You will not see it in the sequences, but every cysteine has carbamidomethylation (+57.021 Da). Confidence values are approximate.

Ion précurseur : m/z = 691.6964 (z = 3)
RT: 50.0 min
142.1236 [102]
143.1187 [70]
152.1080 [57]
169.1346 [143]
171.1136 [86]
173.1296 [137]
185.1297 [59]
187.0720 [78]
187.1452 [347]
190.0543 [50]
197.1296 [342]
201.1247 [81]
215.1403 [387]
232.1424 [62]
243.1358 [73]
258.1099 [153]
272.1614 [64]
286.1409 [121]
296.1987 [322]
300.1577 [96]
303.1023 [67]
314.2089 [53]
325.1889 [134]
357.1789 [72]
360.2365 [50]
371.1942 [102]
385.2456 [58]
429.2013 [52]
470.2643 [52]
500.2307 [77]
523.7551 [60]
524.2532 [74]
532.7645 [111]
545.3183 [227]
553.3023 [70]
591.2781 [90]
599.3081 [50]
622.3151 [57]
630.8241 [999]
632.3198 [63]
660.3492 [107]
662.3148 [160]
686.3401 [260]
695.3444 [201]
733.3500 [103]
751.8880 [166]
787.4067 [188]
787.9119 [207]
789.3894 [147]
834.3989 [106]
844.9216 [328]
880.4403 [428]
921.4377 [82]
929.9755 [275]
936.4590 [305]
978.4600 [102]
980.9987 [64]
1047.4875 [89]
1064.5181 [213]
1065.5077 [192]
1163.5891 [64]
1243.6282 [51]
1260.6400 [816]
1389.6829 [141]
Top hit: LTVADALEPVQFEDGEKIV
Match confidence: 0.90
PTMs: none; Molecular formula: C93H149N21O32; Mass error: -0.2 ppm; Share of listed intensity explained: 76%; Bond coverage: 12 of 18; Source protein: cAMP-dependent protein kinase type I-beta regulatory subunit (PRKAR1B, P31321); Observed mass: 2072.067 Da
Peaks accounted for: 660.3492 [y6]; 789.3894 [y7]; 936.4590 [y8]; 1064.5181 [y9]; 532.7645 [y9(2+)]; 1163.5891 [y10]; 1260.6400 [y11]; 630.8241 [y11(2+)]; 1389.6829 [y12]; 695.3444 [y12(2+)]; 751.8880 [y13(2+)]; 787.4067 [y14(2+)]; 844.9216 [y15(2+)]; 880.4403 [y16(2+)]; 929.9755 [y17(2+)]; 215.1403 [b2]; 314.2089 [b3]; 385.2456 [b4]; 1047.4875 [y9-17]; 523.7551 [y9-18(2+)]; 524.2532 [y9-17(2+)]; 1243.6282 [y11-17]; 622.3151 [y11-17(2+)]; 686.3401 [y12-18(2+)]; 197.1296 [b2-18]; 296.1987 [b3-18]; 553.3023 [b6-18]; 187.1452 [a2]; 143.1187 [VA-28 internal]; 171.1136 [VA internal]; 173.1296 [TV-28 internal]; 185.1297 [AL internal]; 187.0720 [AD internal]; 201.1247 [TV internal]; 258.1099 [ADA internal]; 272.1614 [TVA internal]; 286.1409 [VAD internal]; 787.9119 [y14(2+) iso1]

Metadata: The sample is from Homo sapiens. Note that fragmentation was by HCD.